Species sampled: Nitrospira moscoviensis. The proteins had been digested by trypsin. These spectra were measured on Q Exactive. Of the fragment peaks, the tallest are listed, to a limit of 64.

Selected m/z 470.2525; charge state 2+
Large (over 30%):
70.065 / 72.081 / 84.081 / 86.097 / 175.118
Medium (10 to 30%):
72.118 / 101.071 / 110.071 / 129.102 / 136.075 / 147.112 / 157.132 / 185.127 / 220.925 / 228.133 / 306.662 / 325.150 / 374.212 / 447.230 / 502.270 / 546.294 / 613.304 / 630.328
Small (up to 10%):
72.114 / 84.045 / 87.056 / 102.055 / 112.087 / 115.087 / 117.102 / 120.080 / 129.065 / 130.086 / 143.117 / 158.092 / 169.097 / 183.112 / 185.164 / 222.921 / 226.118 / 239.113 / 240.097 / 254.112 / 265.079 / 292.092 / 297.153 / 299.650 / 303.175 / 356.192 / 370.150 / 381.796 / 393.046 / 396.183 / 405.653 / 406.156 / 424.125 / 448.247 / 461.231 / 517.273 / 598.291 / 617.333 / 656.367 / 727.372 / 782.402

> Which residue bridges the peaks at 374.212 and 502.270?
The residue mass of glutamine (Q) is 128.059, which matches the gap of 128.058.

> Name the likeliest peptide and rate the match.
[Gln->pyro-Glu]-QVVQQAQR
Confidence: near certain

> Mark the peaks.
72.081 → imm. V
84.045 → a1
101.071 → imm. Q
112.087 → imm. R-17
158.092 → y1-17
175.118 → y1
183.112 → a2
303.175 → y2
356.192 → VQQ internal
374.212 → y3
502.270 → y4
613.304 → y5-17
630.328 → y5

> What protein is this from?
Ribonuclease Y (rny, A0A0K2GHX4), residues 55 to 62.

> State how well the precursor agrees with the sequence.
The error is -3.1 ppm, given a calculated m/z of 470.2540.

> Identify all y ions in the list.
y1, y2, y3, y4 and y5.